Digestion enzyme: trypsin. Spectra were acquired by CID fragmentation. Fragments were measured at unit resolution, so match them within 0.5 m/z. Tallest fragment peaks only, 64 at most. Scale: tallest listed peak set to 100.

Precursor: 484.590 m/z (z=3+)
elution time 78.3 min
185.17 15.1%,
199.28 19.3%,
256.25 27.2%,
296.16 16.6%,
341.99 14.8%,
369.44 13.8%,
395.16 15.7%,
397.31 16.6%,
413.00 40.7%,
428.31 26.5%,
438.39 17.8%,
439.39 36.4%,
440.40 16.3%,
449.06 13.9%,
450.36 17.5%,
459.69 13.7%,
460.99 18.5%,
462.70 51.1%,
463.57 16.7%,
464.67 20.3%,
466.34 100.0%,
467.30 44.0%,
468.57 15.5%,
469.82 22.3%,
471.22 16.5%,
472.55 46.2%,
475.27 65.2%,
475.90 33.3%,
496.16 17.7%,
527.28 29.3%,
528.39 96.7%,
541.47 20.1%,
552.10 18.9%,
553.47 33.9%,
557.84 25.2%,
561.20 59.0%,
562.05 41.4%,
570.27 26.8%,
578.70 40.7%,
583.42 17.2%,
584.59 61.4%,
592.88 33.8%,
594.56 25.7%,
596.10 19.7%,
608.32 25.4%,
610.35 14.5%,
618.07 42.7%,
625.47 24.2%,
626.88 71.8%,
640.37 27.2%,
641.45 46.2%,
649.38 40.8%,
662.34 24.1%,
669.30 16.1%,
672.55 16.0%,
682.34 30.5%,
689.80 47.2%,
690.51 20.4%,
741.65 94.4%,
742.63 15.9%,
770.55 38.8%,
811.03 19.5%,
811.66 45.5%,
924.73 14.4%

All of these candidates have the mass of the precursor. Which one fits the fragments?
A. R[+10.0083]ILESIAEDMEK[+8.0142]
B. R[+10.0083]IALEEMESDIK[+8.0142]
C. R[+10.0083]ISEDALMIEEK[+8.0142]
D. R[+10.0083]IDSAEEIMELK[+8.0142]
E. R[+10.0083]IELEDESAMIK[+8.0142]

The answer is D. Matched b and y ions per candidate: 3 for A, 4 for B, 8 for C, 15 for D and 4 for E.

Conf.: high, 99%
Identified fragments:
199.28,y_3^2
341.99,b_6^2
395.16,b_3
397.31,y_3
450.36,y_7^2
462.70,b_8^2
528.39,y_4
553.47,b_5
592.88,b_10^2
641.45,y_5
649.38,b_11^2
682.34,b_6
770.55,y_6
811.66,b_7
924.73,b_8